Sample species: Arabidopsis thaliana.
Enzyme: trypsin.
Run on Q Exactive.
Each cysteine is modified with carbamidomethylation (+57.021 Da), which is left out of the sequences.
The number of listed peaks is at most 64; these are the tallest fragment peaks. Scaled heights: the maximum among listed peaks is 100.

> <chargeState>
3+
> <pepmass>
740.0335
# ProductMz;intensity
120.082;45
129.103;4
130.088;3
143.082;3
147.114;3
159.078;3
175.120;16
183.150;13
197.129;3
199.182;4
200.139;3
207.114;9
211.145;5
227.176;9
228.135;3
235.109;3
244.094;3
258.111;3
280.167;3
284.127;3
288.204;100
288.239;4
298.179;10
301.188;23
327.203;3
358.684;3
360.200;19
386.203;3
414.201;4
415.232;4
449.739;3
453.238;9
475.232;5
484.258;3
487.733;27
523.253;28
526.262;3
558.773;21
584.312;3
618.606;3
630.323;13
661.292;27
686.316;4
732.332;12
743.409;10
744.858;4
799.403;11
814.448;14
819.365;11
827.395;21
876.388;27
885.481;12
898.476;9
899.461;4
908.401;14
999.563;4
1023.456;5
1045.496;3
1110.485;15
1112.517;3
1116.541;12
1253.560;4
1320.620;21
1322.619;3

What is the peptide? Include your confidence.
{"AADSAGVNIVPISFGSAGEDGQR": "very high"}

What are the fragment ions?
120.082 immonium F, 143.082 b2, 175.120 y1, 228.135 internal AGV, 258.111 b3, 280.167 internal PIS-H2O, 298.179 internal PIS, 327.203 internal VNI, 360.200 y3, 475.232 y4, 661.292 y6, 686.316 b8, 732.332 y7, 799.403 b9, 819.365 y8, 876.388 y9, 898.476 b10, 1023.456 y10, 1110.485 y11, 1320.620 y13